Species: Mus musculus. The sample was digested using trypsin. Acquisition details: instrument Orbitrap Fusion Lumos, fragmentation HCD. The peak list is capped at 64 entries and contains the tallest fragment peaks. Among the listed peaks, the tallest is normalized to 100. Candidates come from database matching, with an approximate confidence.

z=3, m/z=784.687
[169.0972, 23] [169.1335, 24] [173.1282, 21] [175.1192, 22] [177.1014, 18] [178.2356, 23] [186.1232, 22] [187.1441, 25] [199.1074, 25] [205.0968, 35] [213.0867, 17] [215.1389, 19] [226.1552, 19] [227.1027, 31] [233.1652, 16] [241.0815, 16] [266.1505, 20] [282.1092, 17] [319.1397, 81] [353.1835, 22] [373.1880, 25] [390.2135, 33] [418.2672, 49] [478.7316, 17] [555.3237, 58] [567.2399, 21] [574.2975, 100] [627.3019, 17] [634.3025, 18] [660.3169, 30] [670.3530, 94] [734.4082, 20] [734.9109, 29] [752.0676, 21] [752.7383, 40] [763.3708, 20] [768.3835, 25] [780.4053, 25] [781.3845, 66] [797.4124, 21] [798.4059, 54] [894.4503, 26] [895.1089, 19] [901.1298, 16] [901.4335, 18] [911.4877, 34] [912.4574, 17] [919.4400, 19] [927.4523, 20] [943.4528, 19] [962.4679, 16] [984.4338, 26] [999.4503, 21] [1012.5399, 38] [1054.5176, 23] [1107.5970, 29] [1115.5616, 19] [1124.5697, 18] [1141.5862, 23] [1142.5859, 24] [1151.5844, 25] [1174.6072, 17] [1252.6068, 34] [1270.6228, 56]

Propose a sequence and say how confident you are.
FGNVDADS(ph)PVEETIQDHSALK
Assignment confidence: very high
Close rivals: none

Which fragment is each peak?
a2+ 177.1014 | internal TI-CO 187.1441 | b2+ 205.0968 | internal TI 215.1389 | b3+ 319.1397 | y4+ 418.2672 | y5+ 555.3237 | y11-NH3++ 627.3019 | y6+ 670.3530 | y14-H3PO4++ 768.3835 | y7-H2O+ 780.4053 | y7-NH3+ 781.3845 | y7+ 798.4059 | y8+ 911.4877 | b10-H3PO4+ 984.4338 | y9+ 1012.5399 | y10-NH3+ 1124.5697 | y10+ 1141.5862 | y10+ isotope 1142.5859 | y11-H2O+ 1252.6068 | y11+ 1270.6228

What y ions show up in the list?
y4, y5, y6, y7, y8, y9, y10 and y11.

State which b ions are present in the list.
b2 and b3.

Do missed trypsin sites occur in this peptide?
The peptide contains none.

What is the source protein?
DmX-like protein 2 (Dmxl2, Q8BPN8), residues 1281 to 1301.